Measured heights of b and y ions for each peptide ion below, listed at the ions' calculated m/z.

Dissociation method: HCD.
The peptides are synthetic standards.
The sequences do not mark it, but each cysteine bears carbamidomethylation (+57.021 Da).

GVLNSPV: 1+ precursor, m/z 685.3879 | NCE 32
[157.097,12] <b2>
[215.139,100] <y2>
[270.181,15] <b3>
[302.171,28] <y3>
[384.224,5] <b4>
[416.214,2] <y4>
[471.256,20] <b5>
[529.298,1] <y5>
[568.309,1] <b6>

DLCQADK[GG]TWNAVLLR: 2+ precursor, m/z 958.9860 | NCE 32
[175.119,28] <y1>
[229.118,21] <b2>
[288.203,22] <y2>
[389.149,35] <b3>
[401.287,52] <y3>
[473.208,2] <b7^2>
[500.355,23] <y4>
[517.208,9] <b4>
[571.393,29] <y5>
[588.245,15] <b5>
[607.854,3] <y9^2>
[685.436,47] <y6>
[700.886,4] <y11^2>
[703.272,5] <b6>
[764.915,3] <y12^2>
[844.930,14] <y13^2>
[871.515,74] <y7>
[945.409,5] <b7>
[972.562,100] <y8>
[1046.457,3] <b8>
[1214.700,48] <y9>
[1232.536,2] <b9>
[1329.727,70] <y10>
[1400.765,76] <y11>
[1516.685,1] <b12>
[1528.823,24] <y12>
[1688.854,4] <y13>

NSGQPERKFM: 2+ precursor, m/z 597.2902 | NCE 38
[150.058,6] <y1>
[202.082,36] <b2>
[259.104,14] <b3>
[297.127,6] <y2>
[387.162,4] <b4>
[404.213,11] <y6^2>
[425.222,3] <y3>
[496.753,3] <y8^2>
[522.765,5] <b9^2>
[540.269,6] <y9^2>
[581.323,9] <y4>
[710.365,4] <y5>
[769.359,2] <b7>
[807.418,100] <y6>
[897.454,5] <b8>
[935.477,5] <y7>
[992.498,19] <y8>
[1079.530,3] <y9>

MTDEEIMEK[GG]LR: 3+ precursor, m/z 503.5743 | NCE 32
[175.119,15] <y1>
[233.095,12] <b2>
[288.203,24] <y2>
[330.195,1] <y4^2>
[348.122,5] <b3>
[395.716,9] <y5^2>
[452.258,2] <y6^2>
[477.165,12] <b4>
[530.341,41] <y3>
[606.208,25] <b5>
[638.814,1] <y9^2>
[659.383,92] <y4>
[689.338,2] <y10^2>
[719.292,8] <b6>
[790.424,100] <y5>
[903.508,27] <y6>
[1032.551,12] <y7>
[1161.593,4] <y8>

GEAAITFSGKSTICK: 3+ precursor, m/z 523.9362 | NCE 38
[147.113,27] <y1>
[187.071,100] <b2>
[258.108,39] <b3>
[307.143,44] <y2>
[329.146,8] <b4>
[397.215,5] <y7^2>
[420.228,12] <y3>
[440.731,19] <y8^2>
[514.266,18] <y9^2>
[521.275,15] <y4>
[564.790,28] <y10^2>
[608.307,31] <y5>
[621.332,8] <y11^2>
[632.333,4] <b13^2>
[656.850,6] <y12^2>
[692.369,4] <y13^2>
[712.348,7] <b14^2>
[736.402,7] <y6>
[793.424,20] <y7>
[880.456,49] <y8>
[1027.524,21] <y9>
[1128.572,21] <y10>

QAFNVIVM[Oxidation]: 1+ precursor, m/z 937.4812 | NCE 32
[166.053,100] <y1>
[200.103,42] <b2>
[265.122,96] <y2>
[347.171,79] <b3>
[378.206,29] <y3>
[461.214,92] <b4>
[560.283,92] <b5>
[673.367,46] <b6>

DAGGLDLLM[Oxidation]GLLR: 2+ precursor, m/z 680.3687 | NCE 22
[175.119,24] <y1>
[187.071,11] <b2>
[244.093,8] <b3>
[288.203,35] <y2>
[301.114,38] <b4>
[401.287,4] <y3>
[414.198,57] <b5>
[458.309,43] <y4>
[473.773,3] <y8^2>
[529.225,28] <b6>
[530.315,8] <y9^2>
[558.826,14] <y10^2>
[587.337,75] <y11^2>
[605.344,52] <y5>
[622.855,8] <y12^2>
[642.309,34] <b7>
[718.428,65] <y6>
[755.393,25] <b8>
[831.512,35] <y7>
[902.429,17] <b9>
[946.539,100] <y8>
[959.450,2] <b10>
[1059.623,14] <y9>
[1072.534,14] <b11>
[1116.645,8] <y10>
[1173.666,11] <y11>
[1185.618,10] <b12>

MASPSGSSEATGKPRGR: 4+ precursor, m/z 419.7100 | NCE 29
[130.085,4] <y3^3>
[175.119,7] <y1>
[203.085,15] <b2>
[243.151,3] <y4^2>
[257.824,2] <y7^3>
[281.503,4] <y8^3>
[290.117,8] <b3>
[335.709,10] <y6^2>
[353.528,4] <y10^3>
[386.233,25] <y7^2>
[401.546,2] <y12^3>
[421.751,74] <y8^2>
[430.557,5] <y13^3>
[462.908,100] <y14^3>
[486.273,37] <y9^2>
[491.918,22] <y15^3>
[529.789,43] <y10^2>
[531.223,4] <b6>
[573.305,14] <y11^2>
[601.815,45] <y12^2>
[645.331,83] <y13^2>
[693.858,20] <y14^2>

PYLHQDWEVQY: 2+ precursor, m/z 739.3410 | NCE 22
[182.081,6] <y1>
[261.123,2] <b2>
[310.140,42] <y2>
[374.207,2] <b3>
[409.208,10] <y3>
[470.719,1] <b7^2>
[511.266,4] <b4>
[535.241,34] <b8^2>
[538.251,3] <y4>
[584.775,39] <b9^2>
[639.325,5] <b5>
[648.804,100] <b10^2>
[724.330,2] <y5>
[754.352,8] <b6>
[940.431,10] <b7>
[1069.474,32] <b8>
[1104.474,1] <y8>
[1168.542,57] <b9>
[1296.601,5] <b10>

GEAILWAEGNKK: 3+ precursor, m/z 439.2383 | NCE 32
[147.113,21] <y1>
[187.071,70] <b2>
[258.108,20] <b3>
[275.208,10] <y2>
[323.680,5] <y6^2>
[371.193,6] <b4>
[389.251,7] <y3>
[416.719,24] <y7^2>
[446.272,29] <y4>
[473.261,30] <y8^2>
[529.803,5] <y9^2>
[565.322,8] <y10^2>
[575.315,34] <y5>
[646.352,100] <y6>
[832.431,70] <y7>
[945.515,32] <y8>

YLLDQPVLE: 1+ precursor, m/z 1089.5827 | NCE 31
[261.145,50] <y2>
[277.155,58] <b2>
[390.239,19] <b3>
[457.266,100] <y4>
[505.266,30] <b4>
[585.324,8] <y5>
[633.324,19] <b5>
[730.377,7] <b6>
[829.445,8] <b7>

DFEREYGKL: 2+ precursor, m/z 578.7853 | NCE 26
[132.102,9] <y1>
[260.197,18] <y2>
[263.103,14] <b2>
[317.218,9] <y3>
[383.216,3] <y6^2>
[392.145,2] <b3>
[447.738,4] <y7^2>
[480.282,9] <y4>
[513.238,32] <b8^2>
[521.272,45] <y8^2>
[548.246,3] <b4>
[677.289,22] <b5>
[765.425,6] <y6>
[840.352,53] <b6>
[894.468,9] <y7>
[897.374,100] <b7>
[1025.469,19] <b8>

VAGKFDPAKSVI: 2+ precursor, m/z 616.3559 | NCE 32
[132.102,16] <y1>
[171.113,48] <b2>
[228.134,7] <b3>
[231.170,15] <y2>
[318.202,3] <y3>
[356.229,18] <b4>
[358.192,3] <b7^2>
[446.297,20] <y4>
[457.758,12] <b9^2>
[501.274,66] <b10^2>
[502.792,7] <y9^2>
[503.298,28] <b5>
[517.334,3] <y5>
[531.303,17] <y10^2>
[550.809,22] <b11^2>
[566.822,16] <y11^2>
[614.387,68] <y6>
[618.325,100] <b6>
[715.377,7] <b7>
[729.414,12] <y7>
[786.414,63] <b8>
[876.483,18] <y8>
[914.509,22] <b9>
[1001.541,16] <b10>
[1004.578,2] <y9>
[1061.599,15] <y10>
[1100.610,3] <b11>
[1132.636,4] <y11>